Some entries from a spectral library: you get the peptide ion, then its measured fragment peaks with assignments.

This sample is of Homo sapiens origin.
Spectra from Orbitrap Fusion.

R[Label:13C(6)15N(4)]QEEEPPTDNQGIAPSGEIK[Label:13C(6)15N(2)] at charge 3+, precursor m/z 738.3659
126.066 48
136.062 999
136.074 46
137.117 74 y1-H2O
152.057 651
152.071 39
155.127 39 y1
160.053 49
161.060 73
173.497 36
185.127 46
192.078 239
216.089 597
232.084 147
235.121 46
267.109 44
268.212 50 y2
290.055 49
296.114 50
312.051 113
314.066 45
330.063 32
371.159 78 int(PSGE)
394.096 34
411.189 48 int(PPTD)
419.242 97
484.242 38 int(PSGEI)
492.071 33
542.261 33
553.265 79 b4
566.279 36
577.284 33
604.286 36
609.291 71
638.365 342 y6
653.293 55 int(PPTDNQ)
654.309 81 a5
667.802 39 b11++
681.303 36
682.310 591 b5
687.323 35
688.298 52
689.361 72
689.881 45
690.394 35
696.310 46 b12++
696.818 58 b12++ 13C
709.404 340 y7
712.347 32
766.397 32 y15++
766.902 42 y15++ 13C
778.355 48
779.361 108 b6
802.431 32
819.446 56
822.491 39 y8
865.422 52
879.512 255 y9
894.432 38
897.415 100
977.443 43 b8
1092.503 79 b9
1128.622 38
1206.522 46 b10
Chance of being right: 0.99

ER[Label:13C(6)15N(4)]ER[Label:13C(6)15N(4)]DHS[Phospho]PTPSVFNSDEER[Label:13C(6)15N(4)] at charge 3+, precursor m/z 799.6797
129.101 30
136.061 30
136.074 26
137.115 63
143.117 59
152.055 63
171.111 27
185.126 77 y1
215.138 41
216.087 30
226.163 33
314.168 93 y2
344.665 28 b5-H2O++
353.671 98 b5++
355.206 26
413.193 29 b6-H2O++
422.200 32 b6++
425.199 26 b3
443.211 81 y3
447.706 95
456.211 59
456.711 303 b7-H3PO4++
472.253 29
537.749 55
546.756 78
555.762 41 b9-H3PO4++
586.742 30
595.268 50 y10++
595.751 49 b9-H2O++
688.324 52 b5-H2O
706.335 61 b5
724.007 41
735.340 25
735.833 86
741.834 117
742.326 37
746.338 43
750.340 89
750.837 455
755.010 76
759.321 34 y6
760.680 76
761.015 368
766.347 32
766.684 259
767.019 999 p-H3PO4+++
773.023 62
793.674 72 p-H2O+++
797.360 95 y14-H3PO4++
804.381 31
846.358 31 y14++
894.397 40
898.432 27
906.382 80 y7
912.415 47 b7-H3PO4
919.920 27
928.923 79 b16-H3PO4++
952.103 27
993.440 46 b17-H3PO4++
1005.444 30 y8
1029.425 27
1092.481 31 y9
1189.531 187 y10
1387.633 126 y12
Chance of being right: 0.99

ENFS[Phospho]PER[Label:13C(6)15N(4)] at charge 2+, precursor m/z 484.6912
120.079 427 immonium F
129.064 29
129.101 53
136.060 214
136.074 68
151.123 48
151.143 41
151.154 34
152.054 136
155.126 36
173.473 82
181.058 114
185.125 328 y1
198.084 38
199.069 88
204.132 32
209.055 57
212.114 33
216.086 72
217.094 81
226.079 242 b2-H2O
227.102 34 int(PE)
244.090 67 b2
296.156 60 y2-H2O
301.183 59
305.151 44
305.643 45
306.081 67
314.159 265 y2
328.125 76
332.157 40
353.659 45
354.150 64
362.663 33
363.145 54 y5++
371.175 47 y6-H3PO4++
374.135 40 b3-NH3
376.663 55
393.204 52 y3-H2O
409.173 114
410.219 37
411.217 599 y3
417.683 83
418.178 999
420.775 31
425.140 154
426.691 169
427.187 78
480.237 395 y4-H3PO4
494.197 129
508.232 263
560.206 58 y4-H2O
574.262 29
578.210 72 y4
626.298 34
627.302 685 y5-H3PO4
637.280 30
667.244 56
724.316 105
735.266 37
741.346 52 y6-H3PO4
752.313 138
756.907 28
850.287 46
Chance of being right: 0.99

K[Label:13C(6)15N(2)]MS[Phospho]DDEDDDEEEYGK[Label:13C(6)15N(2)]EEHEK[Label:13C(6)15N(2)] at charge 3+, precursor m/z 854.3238
136.061 209
136.075 308 immonium Y
137.103 97
137.116 999 y1-H2O
152.056 105
155.126 192 y1
161.059 297
192.076 293
202.081 92
245.076 99 int(DE)
248.148 137
259.092 88 int(EE)
266.158 291 y2-H2O
267.108 103 int(EH)
268.156 404 b2
281.099 98
284.169 249 y2
305.053 756
337.178 121 b3-H3PO4
385.079 199
421.228 275 y3
436.727 145 y7++
483.057 98
518.256 323 y8++
550.271 176 y4
567.231 98 b5-H3PO4
573.771 114 y9-H2O++
582.779 106 y9++
609.100 147
647.300 121 y10++
661.302 102 y5-H2O
665.207 90 b5
679.310 267 y5
711.818 100 y11++
718.317 101
739.346 215
763.841 158
764.093 94
786.843 139
805.358 97
811.299 88 b7-H3PO4
815.414 111 y6
815.665 191
821.359 118
821.666 679 p-H3PO4+++
822.332 959
848.317 123 p-H2O+++
872.443 679 y7
881.389 122
926.326 104 b8-H3PO4
1006.386 104
1022.899 101
1035.504 429 y8
1041.353 135 b9-H3PO4
1063.907 89 y17++
1089.909 168
1098.418 177 y18-H3PO4++
1139.342 202 b9
1146.530 97 y9-H2O
1154.928 99 b19-H3PO4++
1163.937 225 y19-H3PO4++
1164.497 245
1165.520 110
1170.402 128 b10-H3PO4
Chance of being right: 0.99

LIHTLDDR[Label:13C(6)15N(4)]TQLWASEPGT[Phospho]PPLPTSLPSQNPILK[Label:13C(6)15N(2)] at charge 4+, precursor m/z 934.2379
136.075 62
137.115 55 y1-H2O
155.126 60 y1
171.112 64 int(PT-CO)
173.493 64
181.096 99 int(PT-H2O)
183.148 97
199.107 77 int(PT)
238.118 225
250.118 81
268.128 156 int(PTS-H2O)
268.210 49 y2
280.201 149
286.139 70 int(PTS)
308.196 142 int(PPL)
336.095 60 int(PGT[Phospho])
364.233 141 b3
371.228 49
381.212 83
399.222 55 int(LPTS)
427.194 64 int(PSQN)
452.770 156 y8++
465.281 59 b4
478.347 154 y4
545.307 134
592.390 63 y5
600.766 49
615.292 67
637.329 47 int(PSQNPI)
643.286 95 int(PGT[Phospho]PPL)
651.877 149 y12++
658.862 109 b11++
665.822 47
693.374 68
699.364 74
699.699 111
708.696 77
750.414 50
751.385 52
751.897 101 b12++
773.375 67
782.378 54
787.421 144 b13++
805.472 195 y15++
821.932 64 b14-H2O++
886.455 215 b15-H2O++
895.457 180 b15++
904.534 999 y8
910.656 59
973.006 47 y18++
1005.002 48
1014.010 164 b18-H3PO4++
1017.618 71 y9
1063.037 55
1063.488 53
1098.524 56
1104.649 127 y10
1167.601 73 b21-H3PO4++
1205.685 59 y11
1302.751 464 y12
1316.717 75 b11
1502.801 62 b12
1573.839 51 b13
1789.912 89 b15
Chance of being right: 0.85
Close rivals: LIHTLDDR[Label:13C(6)15N(4)]TQLWAS[Phospho]EPGTPPLPTSLPSQNPILK[Label:13C(6)15N(2)] 0.10